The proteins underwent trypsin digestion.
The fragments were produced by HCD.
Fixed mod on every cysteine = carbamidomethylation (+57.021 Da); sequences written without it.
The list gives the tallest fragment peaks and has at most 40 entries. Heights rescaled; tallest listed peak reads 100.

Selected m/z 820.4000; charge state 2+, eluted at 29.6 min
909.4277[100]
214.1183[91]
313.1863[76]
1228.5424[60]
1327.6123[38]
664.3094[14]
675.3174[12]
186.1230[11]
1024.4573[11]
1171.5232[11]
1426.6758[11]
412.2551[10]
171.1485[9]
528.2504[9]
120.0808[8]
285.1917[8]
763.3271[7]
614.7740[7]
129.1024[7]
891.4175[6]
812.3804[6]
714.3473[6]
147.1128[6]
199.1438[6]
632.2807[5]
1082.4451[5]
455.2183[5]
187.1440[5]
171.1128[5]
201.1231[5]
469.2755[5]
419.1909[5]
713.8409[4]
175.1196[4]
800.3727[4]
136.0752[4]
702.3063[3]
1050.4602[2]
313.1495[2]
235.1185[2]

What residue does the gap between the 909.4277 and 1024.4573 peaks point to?
The peaks are 115.0296 apart, matching aspartate (D) with residue mass 115.0269.

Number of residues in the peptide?
14 residues in total.

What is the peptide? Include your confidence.
- [+43.0058]-AVVVGFDPHFSYMK 99%

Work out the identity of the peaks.
120.0808 (immonium F), 129.1024 (y1-18), 136.0752 (immonium Y), 147.1128 (y1), 171.1485 (int(VV-28)), 186.1230 (a2), 199.1438 (int(VV)), 214.1183 (b2), 235.1185 (int(PH)), 285.1917 (a3), 313.1863 (b3), 412.2551 (b4), 419.1909 (int(VGFD)), 455.2183 (y7^2+), 469.2755 (b5), 528.2504 (y4), 614.7740 (y10^2+), 632.2807 (int(PHFSY)), 664.3094 (y11^2+), 675.3174 (y5), 713.8409 (y12^2+), 714.3473 (y12^2+ M+1), 763.3271 (int(PHFSYM)), 812.3804 (y6), 891.4175 (y7-18), 909.4277 (y7), 1024.4573 (y8), 1171.5232 (y9), 1228.5424 (y10), 1327.6123 (y11), 1426.6758 (y12)

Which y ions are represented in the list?
y1, y4, y5, y6, y7, y8, y9, y10, y11 and y12.